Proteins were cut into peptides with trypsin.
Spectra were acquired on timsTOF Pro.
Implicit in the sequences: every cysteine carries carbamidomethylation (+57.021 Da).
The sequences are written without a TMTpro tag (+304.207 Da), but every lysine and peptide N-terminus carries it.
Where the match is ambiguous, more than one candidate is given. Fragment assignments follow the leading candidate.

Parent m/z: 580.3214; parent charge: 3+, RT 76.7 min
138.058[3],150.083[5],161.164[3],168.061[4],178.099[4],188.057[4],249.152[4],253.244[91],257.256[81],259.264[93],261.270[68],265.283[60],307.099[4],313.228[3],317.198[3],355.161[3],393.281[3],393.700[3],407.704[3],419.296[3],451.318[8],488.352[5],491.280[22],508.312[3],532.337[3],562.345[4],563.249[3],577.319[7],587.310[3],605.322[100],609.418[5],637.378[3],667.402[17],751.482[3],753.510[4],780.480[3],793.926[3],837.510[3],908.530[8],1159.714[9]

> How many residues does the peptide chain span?
Its length is 11 residues.

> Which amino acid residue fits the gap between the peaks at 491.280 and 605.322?
It works out to 114.042, which fits asparagine (N) (residue mass 114.043).

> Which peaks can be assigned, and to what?
451.32: y_1 +K
667.40: y_3 +SE
780.48: y_4 +L
837.51: y_5 +G
908.53: y_6 +A
491.28: b_2 +AD
605.32: b_3 +N
562.35: y_2-H2O
587.31: b_3-H2O
577.32: a_3
355.16: int(PEAG)

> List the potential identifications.
ADNPEAGLSEK, almost certain, 99%

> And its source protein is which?
DNA excision repair protein ERCC-6-like (Ercc6l, G3I0H1), residues 342 to 352.

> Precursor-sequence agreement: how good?
Calculated m/z: 580.3204; error: +1.7 ppm.